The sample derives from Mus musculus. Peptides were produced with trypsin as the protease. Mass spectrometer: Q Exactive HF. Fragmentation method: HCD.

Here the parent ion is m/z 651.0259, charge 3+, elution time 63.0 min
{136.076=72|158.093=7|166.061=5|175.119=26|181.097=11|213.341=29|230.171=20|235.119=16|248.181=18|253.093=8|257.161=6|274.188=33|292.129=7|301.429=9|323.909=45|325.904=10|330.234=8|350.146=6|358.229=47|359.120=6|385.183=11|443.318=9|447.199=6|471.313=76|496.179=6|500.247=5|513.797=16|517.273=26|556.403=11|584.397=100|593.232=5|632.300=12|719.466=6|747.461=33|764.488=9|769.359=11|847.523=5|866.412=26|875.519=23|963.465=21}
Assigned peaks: 175.119: y1+ +R, 274.188: y2+ +V, 517.273: y4+ +NE, 632.300: y5+ +D, 769.359: y6+ +H, 385.183: y6++, 866.412: y7+ +P, 963.465: y8+ +P, 358.229: b1+ +(tmt)-Q, 471.313: b2+ +L, 584.397: b3+ +L, 747.461: b4+ +Y, 875.519: b5+ +Q, 158.093: y1-NH3+, 257.161: y2-NH3+, 500.247: y4-NH3+, 330.234: a1+, 443.318: a2+, 556.403: a3+, 719.466: a4+, 847.523: a5+, 235.119: int PH, 253.093: int HD, 292.129: int YQ, 350.146: int PHD, 359.120: int DNE, 447.199: int PPHD, 496.179: int HDNE, 593.232: int PHDNE, 136.076: imm Y, 230.171: cleaved tag
Shortlist:
- (tmt)-QLLYQLPPHDNEVR: 99%
PTMs: a TMT 6/10/11-plex tag on the N-terminus
Molecular formula: C85[13C]4H140N23[15N]O25
Monoisotopic mass: 1950.0526 Da
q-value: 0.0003
Taxon: Mus musculus
Precursor neutral mass: 1950.056 Da